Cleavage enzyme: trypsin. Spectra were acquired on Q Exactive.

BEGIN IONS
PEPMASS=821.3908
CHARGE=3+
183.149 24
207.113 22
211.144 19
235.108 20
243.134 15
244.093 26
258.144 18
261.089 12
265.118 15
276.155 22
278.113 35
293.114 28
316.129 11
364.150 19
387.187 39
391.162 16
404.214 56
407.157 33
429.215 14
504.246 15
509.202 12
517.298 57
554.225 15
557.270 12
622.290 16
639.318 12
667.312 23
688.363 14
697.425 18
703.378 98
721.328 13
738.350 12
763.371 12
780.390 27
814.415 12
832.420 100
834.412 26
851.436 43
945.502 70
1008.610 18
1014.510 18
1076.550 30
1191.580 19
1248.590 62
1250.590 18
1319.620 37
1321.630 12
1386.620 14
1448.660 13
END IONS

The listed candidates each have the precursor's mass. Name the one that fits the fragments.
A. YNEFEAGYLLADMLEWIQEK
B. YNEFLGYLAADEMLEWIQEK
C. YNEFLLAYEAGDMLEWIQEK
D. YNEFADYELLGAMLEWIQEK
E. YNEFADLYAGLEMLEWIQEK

C
Matching the b and y ions to the spectrum gives 13 for A, 12 for B, 18 for C, 11 for D and 12 for E.

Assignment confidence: 99%
Fragment matches: 276.16 [y(2)], 404.21 [y(3)], 517.30 [y(4)], 703.38 [y(5)], 832.42 [y(6)], 945.50 [y(7)], 1076.55 [y(8)], 1191.58 [y(9)], 1248.59 [y(10)], 1319.62 [y(11)], 1448.66 [y(12)], 278.11 [b(2)], 407.16 [b(3)], 554.23 [b(4)], 667.31 [b(5)], 780.39 [b(6)], 851.44 [b(7)], 1386.62 [b(12)], 258.14 [y(2)-H2O], 387.19 [y(3)-NH3], 814.42 [y(6)-H2O], 261.09 [b(2)-NH3], 763.37 [b(6)-NH3], 834.41 [b(7)-NH3], 639.32 [a(5)], 207.11 [internal AY-CO], 235.11 [internal AY], 243.13 [internal LE], 244.09 [internal NE], 265.12 [internal YE-CO], 293.11 [internal YE], 316.13 [internal EW], 364.15 [internal AYE], 391.16 [internal NEF], 429.22 [internal LEW], 504.25 [internal NEFL], 557.27 [internal EWIQ]